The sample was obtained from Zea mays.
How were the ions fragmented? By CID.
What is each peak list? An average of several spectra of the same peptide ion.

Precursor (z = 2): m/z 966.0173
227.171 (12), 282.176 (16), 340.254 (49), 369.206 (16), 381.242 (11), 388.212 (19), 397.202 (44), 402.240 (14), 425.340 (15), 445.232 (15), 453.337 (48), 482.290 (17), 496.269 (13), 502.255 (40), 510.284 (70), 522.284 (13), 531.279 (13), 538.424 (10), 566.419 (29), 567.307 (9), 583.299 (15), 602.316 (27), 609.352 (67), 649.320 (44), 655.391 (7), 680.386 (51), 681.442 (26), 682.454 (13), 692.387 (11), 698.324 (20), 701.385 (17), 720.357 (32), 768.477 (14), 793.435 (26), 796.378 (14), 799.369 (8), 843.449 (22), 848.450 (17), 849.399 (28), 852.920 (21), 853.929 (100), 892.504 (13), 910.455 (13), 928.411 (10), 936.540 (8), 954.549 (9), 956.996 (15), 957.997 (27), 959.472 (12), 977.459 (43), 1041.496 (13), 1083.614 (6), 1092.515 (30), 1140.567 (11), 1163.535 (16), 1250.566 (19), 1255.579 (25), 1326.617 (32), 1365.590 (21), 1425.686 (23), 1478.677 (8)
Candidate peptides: {"ILLLLDSWQEAFGGPGSK": "99%"}
Molecular formula: C90H139N21O26
Intensity explained: 41%
Residues the ladder does not order: P15-K18
Ion assignments:
388.212 y4
445.232 y5
502.255 y6
649.320 y7
720.357 y8
849.399 y9
977.459 y10
1163.535 y11
1250.566 y12
1365.590 y13
1478.677 y14
796.378 y15++
852.920 y16++
227.171 b2
340.254 b3
453.337 b4
566.419 b5
681.442 b6
768.477 b7
954.549 b8
936.540 b8-H2O
425.340 a4
538.424 a5
956.996 precursor-H2O++
682.454 b6 isotope